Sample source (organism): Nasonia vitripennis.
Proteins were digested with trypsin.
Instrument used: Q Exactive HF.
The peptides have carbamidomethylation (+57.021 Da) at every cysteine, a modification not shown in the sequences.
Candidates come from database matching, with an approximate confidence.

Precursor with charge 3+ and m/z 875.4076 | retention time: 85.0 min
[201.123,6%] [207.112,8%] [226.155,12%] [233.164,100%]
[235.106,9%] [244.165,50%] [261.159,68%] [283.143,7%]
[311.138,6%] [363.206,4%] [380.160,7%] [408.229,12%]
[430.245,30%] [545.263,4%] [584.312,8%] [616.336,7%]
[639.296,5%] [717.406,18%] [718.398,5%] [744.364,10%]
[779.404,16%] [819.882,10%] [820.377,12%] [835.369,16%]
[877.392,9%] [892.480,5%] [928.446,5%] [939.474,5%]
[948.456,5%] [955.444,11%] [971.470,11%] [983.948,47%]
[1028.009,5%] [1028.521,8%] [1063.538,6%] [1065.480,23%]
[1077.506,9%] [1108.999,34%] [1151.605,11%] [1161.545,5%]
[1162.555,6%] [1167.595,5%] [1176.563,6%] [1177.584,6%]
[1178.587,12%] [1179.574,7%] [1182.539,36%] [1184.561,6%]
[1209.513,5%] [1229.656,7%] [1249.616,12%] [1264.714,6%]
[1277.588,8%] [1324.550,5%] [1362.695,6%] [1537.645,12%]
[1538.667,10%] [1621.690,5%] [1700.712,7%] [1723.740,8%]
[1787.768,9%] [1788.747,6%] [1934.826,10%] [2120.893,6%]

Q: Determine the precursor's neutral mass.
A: 2623.201 Da, from (m/z − 1.00728) × 3.

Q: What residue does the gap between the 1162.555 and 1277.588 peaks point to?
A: A residue mass of 115.027, that of aspartate (D), matches the observed gap of 115.033.

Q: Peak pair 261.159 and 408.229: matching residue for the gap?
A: Delta = 147.070; match: phenylalanine (F) (residue mass 147.068).

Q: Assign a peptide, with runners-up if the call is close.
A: FLFSYGGVDFVDDRFDQADWPK
Conf.: 99%

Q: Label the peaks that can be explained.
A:
207.112 → y3-NH3 2+
226.155 → y2-H2O
233.164 → a2
235.106 → int. FS
244.165 → y2
261.159 → b2
408.229 → b3
430.245 → y3
545.263 → y4
639.296 → y10 2+
744.364 → y6
819.882 → y13 2+
820.377 → y13 2+ M+1
877.392 → y14 2+
955.444 → y16 2+
983.948 → y17 2+
1065.480 → y18 2+
1108.999 → y19 2+
1162.555 → y9
1182.539 → y20 2+
1277.588 → y10
Further peaks fit a co-eluting peptide: GIINWGKPVADILADGNLYIQEAR, 3+, precursor 876.14. Ions: y5 616.336, y6 779.404, y11 1249.616, y12 1362.695